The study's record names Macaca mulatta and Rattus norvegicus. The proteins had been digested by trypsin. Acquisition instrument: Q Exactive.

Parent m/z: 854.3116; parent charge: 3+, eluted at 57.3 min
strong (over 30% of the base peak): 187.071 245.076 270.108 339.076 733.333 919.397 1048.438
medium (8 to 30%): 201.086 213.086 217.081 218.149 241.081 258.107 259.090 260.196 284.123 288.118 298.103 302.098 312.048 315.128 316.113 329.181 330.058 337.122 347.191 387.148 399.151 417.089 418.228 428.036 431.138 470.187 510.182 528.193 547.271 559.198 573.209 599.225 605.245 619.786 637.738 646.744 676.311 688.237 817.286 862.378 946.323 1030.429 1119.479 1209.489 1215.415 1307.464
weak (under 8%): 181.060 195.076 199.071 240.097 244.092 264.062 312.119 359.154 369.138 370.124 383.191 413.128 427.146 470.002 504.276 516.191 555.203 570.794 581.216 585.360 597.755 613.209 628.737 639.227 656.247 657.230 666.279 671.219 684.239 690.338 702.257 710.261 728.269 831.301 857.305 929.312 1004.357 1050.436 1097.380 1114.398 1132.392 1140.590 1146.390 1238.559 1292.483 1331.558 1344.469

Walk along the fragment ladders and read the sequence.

From precursor m/z 854.3116 and charge 3+, the neutral mass comes to 2559.913 Da.

y ions read from the C-terminal end; the starting point is water plus a proton (19.018):
y2 218.149: +199.131 = a mass that would fit A + K
y3 347.191: +129.042 = E
y4 418.228: +71.037 = A
y5 547.271: +129.043 = E
y6 676.311: +129.040 = E
y7 733.333: +57.022 = G
y8 862.378: +129.045 = E
y9 919.397: +57.019 = G
y10 1048.438: +129.041 = E
y11 1119.479: +71.041 = A
Whole peptide (MH+) minus the last y ion: 1441.44 = a stretch of undetermined residues

The b ions, taken from the N-terminus, build up from a proton (1.007):
b2 245.076: +244.069 = a mass that would fit D + E, or M(+15.99) + P
b3 302.098: +57.022 = G
b4 431.138: +129.040 = E
b5 559.198: +128.060 = Q
b6 688.237: +129.039 = E
b7 817.286: +129.049 = E
b8 946.323: +129.037 = E
b? 1132.392: +186.069 = a mass that would fit W, or A + D, or E + G

b 1132.392 plus y 1119.479 differs from the neutral mass plus two protons by 310.06 = a stretch of undetermined residues

Together the steps give <244.069>GEQEEE<186.069><310.06>AEGEGEEAE<199.131>, with each open stretch written as its mass.

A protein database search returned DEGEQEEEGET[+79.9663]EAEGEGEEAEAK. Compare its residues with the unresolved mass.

DE accounts for the 244.069 gap (calc. 244.070).
GE accounts for the 186.069 gap (calc. 186.064).
T[+79.9663]E accounts for the 310.06 gap (calc. 310.057).
AK accounts for the 199.131 gap (calc. 199.132).
The peptide's calculated mass is 2559.913 Da.

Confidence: 99%
Interpreted peaks:
- 218.149: y2
- 347.191: y3
- 418.228: y4
- 547.271: y5
- 676.311: y6
- 733.333: y7
- 862.378: y8
- 919.397: y9
- 1048.438: y10
- 1119.479: y11
- 245.076: b2
- 302.098: b3
- 431.138: b4
- 559.198: b5
- 688.237: b6
- 817.286: b7
- 946.323: b8
- 1132.392: b10
- 329.181: y3-H2O
- 1030.429: y10-H2O
- 1331.558: y13-H3PO4
- 666.279: y13-H3PO4 2+
- 413.128: b4-H2O
- 671.219: b6-NH3
- 1215.415: b11-H3PO4
- 1344.469: b12-H3PO4
- 217.081: a2
- 187.071: int(EG)
- 201.086: int(EA)
- 240.097: int(EQ-H2O)
- 241.081: int(EE-H2O)
- 244.092: int(GEG)
- 258.107: int(EQ)
- 259.090: int(EE)
- 298.103: int(EGE-H2O)
- 315.128: int(GEQ)
- 316.113: int(EGE)
- 369.138: int(EQE-H2O)
- 387.148: int(EQE)
- 516.191: int(EQEE)